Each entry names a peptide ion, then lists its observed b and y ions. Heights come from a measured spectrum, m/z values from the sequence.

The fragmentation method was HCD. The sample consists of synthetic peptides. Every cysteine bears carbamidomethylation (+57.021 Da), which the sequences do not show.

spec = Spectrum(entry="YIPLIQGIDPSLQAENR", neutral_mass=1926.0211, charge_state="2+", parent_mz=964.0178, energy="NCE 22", Mz=np.array([277.155, 289.162, 374.207, 418.204, 487.292, 489.242, 600.376, 617.300, 664.334, 720.876, 728.434, 785.456, 825.944, 898.540, 914.469, 1013.567, 1029.496, 1142.580, 1199.601, 1327.660, 1440.744, 1650.881]), h=np.array([0.030, 0.020, 0.020, 0.010, 0.060, 0.030, 0.090, 0.030, 0.010, 0.020, 0.060, 0.020, 1.000, 0.050, 0.150, 0.040, 0.100, 0.020, 0.100, 0.080, 0.020, 0.020]), ann=["b2", "y2", "b3", "y3", "b4", "y4", "b5", "y5", "y12 2+", "y13 2+", "b6", "b7", "y15 2+", "b8", "y8", "b9", "y9", "y10", "y11", "y12", "y13", "y15"])

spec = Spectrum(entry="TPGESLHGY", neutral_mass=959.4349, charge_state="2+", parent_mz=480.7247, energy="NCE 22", Mz=np.array([182.081, 199.108, 239.103, 256.129, 361.677, 376.162, 385.172, 390.188, 430.201, 489.246, 576.278, 585.288, 705.320, 722.347, 762.342, 859.394]), h=np.array([0.010, 0.120, 0.060, 0.020, 0.110, 0.040, 0.030, 0.090, 1.000, 0.010, 0.070, 0.020, 0.030, 0.040, 0.270, 0.060]), ann=["y1", "b2", "y2", "b3", "b7 2+", "y3", "b4", "b8 2+", "y8 2+", "y4", "y5", "b6", "y6", "b7", "y7", "y8"])

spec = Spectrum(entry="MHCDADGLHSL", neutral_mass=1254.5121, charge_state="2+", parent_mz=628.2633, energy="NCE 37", Mz=np.array([110.071, 132.102, 219.134, 269.107, 356.193, 429.137, 526.298, 544.164, 562.743, 615.201, 712.362, 730.228, 787.250, 827.389, 900.334, 987.420, 1124.479]), h=np.array([1.000, 0.010, 0.040, 0.690, 0.260, 0.100, 0.050, 0.040, 0.050, 0.040, 0.040, 0.030, 0.130, 0.030, 0.140, 0.110, 0.020]), ann=["imm. H", "y1", "y2", "b2", "y3", "b3", "y5", "b4", "y10 2+", "b5", "y7", "b6", "b7", "y8", "b8", "y9", "y10"])

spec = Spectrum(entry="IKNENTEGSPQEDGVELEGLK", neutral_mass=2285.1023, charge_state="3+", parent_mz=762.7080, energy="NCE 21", Mz=np.array([147.113, 242.186, 317.218, 446.261, 487.233, 535.759, 544.777, 559.345, 599.315, 599.789, 657.333, 664.310, 688.388, 700.362, 700.849, 721.823, 729.360, 750.334, 787.456, 793.881, 799.868, 829.405, 844.477, 864.390, 886.427, 959.504, 973.458, 1022.969, 1070.511, 1088.547, 1198.570, 1216.606, 1313.658]), h=np.array([0.020, 0.020, 0.060, 0.040, 0.020, 0.020, 0.040, 0.060, 0.020, 0.100, 1.000, 0.160, 0.180, 0.040, 0.060, 0.160, 0.080, 0.060, 0.040, 0.040, 0.080, 0.080, 0.160, 0.040, 0.040, 0.220, 0.380, 0.020, 0.040, 0.160, 0.040, 0.020, 0.040]), ann=["y1", "b2", "y3", "y4", "b9 2+", "b10 2+", "y10 2+", "y5", "b5", "b11 2+", "y12 2+", "b12 2+", "y6", "b6", "y13 2+", "b13 2+", "y14 2+", "b14 2+", "y7", "y15 2+", "b15 2+", "b7", "y8", "b16 2+", "b8", "y9", "b9", "y19 2+", "b10", "y10", "b11", "y11", "y12"])

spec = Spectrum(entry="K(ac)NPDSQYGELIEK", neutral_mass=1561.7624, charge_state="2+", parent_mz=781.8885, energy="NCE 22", Mz=np.array([147.113, 276.155, 285.156, 389.239, 497.235, 502.324, 639.814, 688.388, 696.836, 712.326, 851.451, 875.389, 979.509, 1061.453, 1066.542, 1174.537, 1181.568, 1278.621, 1287.622, 1392.664]), h=np.array([0.030, 0.070, 0.610, 0.020, 0.020, 0.030, 0.250, 0.040, 0.040, 0.020, 0.060, 0.010, 0.020, 0.020, 0.080, 0.010, 0.030, 1.000, 0.040, 0.020]), ann=["y1", "y2", "b2", "y3", "b4", "y4", "y11 2+", "y6", "y12 2+", "b6", "y7", "b7", "y8", "b9", "y9", "b10", "y10", "y11", "b11", "y12"])